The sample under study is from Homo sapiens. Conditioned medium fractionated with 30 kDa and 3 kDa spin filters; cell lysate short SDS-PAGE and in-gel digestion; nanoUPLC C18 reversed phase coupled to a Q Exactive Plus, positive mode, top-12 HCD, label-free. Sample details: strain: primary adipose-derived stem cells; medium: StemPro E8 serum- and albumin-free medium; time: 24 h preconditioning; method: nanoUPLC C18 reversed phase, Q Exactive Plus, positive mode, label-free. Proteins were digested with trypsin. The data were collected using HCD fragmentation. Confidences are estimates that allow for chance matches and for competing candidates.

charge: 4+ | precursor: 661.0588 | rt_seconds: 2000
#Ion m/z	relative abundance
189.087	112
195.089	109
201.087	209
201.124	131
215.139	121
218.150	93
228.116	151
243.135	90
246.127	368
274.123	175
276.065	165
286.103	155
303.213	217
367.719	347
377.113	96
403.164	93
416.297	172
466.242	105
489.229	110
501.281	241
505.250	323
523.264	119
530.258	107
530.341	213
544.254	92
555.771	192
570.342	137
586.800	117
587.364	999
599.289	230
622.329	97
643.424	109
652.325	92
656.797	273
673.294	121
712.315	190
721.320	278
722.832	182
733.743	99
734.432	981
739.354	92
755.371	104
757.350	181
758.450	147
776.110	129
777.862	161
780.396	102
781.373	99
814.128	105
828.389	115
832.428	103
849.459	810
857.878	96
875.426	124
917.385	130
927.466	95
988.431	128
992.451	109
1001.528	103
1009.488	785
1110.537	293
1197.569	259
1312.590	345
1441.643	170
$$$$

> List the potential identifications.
{"VAEGHKASFC[Carbamidomethyl]LEDSTC[Carbamidomethyl]DFGNLKR": 0.99}

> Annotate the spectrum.
189.087 is internal ST, 195.089 is internal GH, 201.087 is internal AE, 215.139 is internal LE-CO, 243.135 is internal LE, 246.127 is internal C[Carbamidomethyl]L-CO, 274.123 is internal C[Carbamidomethyl]L, 276.065 is internal C[Carbamidomethyl]D, 303.213 is y2, 367.719 is y6++, 377.113 is internal TC[Carbamidomethyl]D, 403.164 is internal C[Carbamidomethyl]LE, 416.297 is y3, 505.250 is y8++, 530.341 is y4, 544.254 is b10++, 555.771 is y9++, 570.342 is y5-NH3, 587.364 is y5, 599.289 is y10++, 622.329 is b6, 656.797 is y11++, 712.315 is y12-H2O++, 721.320 is y12++, 722.832 is b13++, 734.432 is y6, 757.350 is b14-H2O++, 777.862 is y13++, 780.396 is b8, 832.428 is y7-NH3, 849.459 is y7, 857.878 is y14++, 927.466 is b9, 992.451 is y8-NH3, 1009.488 is y8, 1110.537 is y9, 1197.569 is y10, 1312.590 is y11, 1441.643 is y12